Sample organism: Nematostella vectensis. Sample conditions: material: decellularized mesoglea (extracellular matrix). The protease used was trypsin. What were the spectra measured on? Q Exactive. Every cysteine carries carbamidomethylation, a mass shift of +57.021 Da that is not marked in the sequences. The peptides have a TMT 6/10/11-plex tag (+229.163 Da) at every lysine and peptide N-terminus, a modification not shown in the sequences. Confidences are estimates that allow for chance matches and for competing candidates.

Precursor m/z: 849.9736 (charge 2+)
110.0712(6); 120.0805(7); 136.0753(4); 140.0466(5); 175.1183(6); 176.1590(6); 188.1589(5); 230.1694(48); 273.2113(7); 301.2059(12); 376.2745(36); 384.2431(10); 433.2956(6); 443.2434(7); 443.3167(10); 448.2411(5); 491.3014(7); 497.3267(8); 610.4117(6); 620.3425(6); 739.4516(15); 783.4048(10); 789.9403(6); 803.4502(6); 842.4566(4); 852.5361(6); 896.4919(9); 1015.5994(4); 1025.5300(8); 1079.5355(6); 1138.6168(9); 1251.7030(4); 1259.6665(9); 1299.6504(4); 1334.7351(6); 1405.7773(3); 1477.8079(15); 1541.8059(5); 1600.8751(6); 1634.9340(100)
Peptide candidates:
1) AM[Oxidation]ILEIYEDK (99%)
Error: +0.6 ppm; Intensity explained: 53%; Bond coverage: 9 of 9; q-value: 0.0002; Taxon: Nematostella vectensis; Observed mass: 1697.933 Da; Residues whose order the peaks leave open: none
Annotated peaks:
ion	m/z
y1	376.2745
y2	491.3014
y3	620.3425
y4	783.4048
y5	896.4919
y6	1025.5300
y7	1138.6168
y8	1251.7030
b1	301.2059
b2	448.2411
b5	803.4502
y9-CH4SO	1334.7351
b2-CH4SO	384.2431
b3-CH4SO	497.3267
b4-CH4SO	610.4117
b5-CH4SO	739.4516
b6-CH4SO	852.5361
b7-CH4SO	1015.5994
b9-CH4SO	1259.6665
a1	273.2113
imm. Y	136.0753
whole tag	230.1694